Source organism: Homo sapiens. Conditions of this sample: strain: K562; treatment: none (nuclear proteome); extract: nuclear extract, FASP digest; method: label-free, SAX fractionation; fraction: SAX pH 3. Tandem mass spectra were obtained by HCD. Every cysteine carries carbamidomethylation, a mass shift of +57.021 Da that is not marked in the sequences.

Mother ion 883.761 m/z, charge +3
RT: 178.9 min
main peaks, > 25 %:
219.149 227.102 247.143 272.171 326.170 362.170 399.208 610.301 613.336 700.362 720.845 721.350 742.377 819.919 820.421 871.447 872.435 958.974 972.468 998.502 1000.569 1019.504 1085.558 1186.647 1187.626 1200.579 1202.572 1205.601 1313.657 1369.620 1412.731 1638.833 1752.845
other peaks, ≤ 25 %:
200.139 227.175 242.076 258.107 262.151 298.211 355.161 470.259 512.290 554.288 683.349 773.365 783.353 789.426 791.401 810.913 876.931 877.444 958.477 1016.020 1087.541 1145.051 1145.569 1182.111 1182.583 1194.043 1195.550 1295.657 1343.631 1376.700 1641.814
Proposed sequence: VFDN(deam)GSIYNPEVLDITEETLHSR
Certainty: 70%
Next best: VFDNGSIYN(deam)PEVLDITEETLHSR 25%
Localization is not certain.
From protein: Large ribosomal subunit protein uL10 (RPLP0, P05388)
Location: 192-214
Organism: Homo sapiens
Neutral mass: 2648.261 Da
Marked peaks (best match): 262.151 [y2] | 399.208 [y3] | 512.290 [y4] | 613.336 [y5] | 742.377 [y6] | 972.468 [y8] | 1085.558 [y9] | 1200.579 [y10] | 1313.657 [y11] | 1412.731 [y12] | 1638.833 [y14] | 819.919 [y14++] | 1752.845 [y15] | 876.931 [y15++] | 958.477 [y16++] | 247.143 [b2] | 362.170 [b3] | 1182.583 [y10-H2O] | 1295.657 [y11-H2O] | 810.913 [y14-H2O++] | 219.149 [a2] | 227.102 [int. PE] | 326.170 [int. PEV] | 820.421 [y14++ isotope]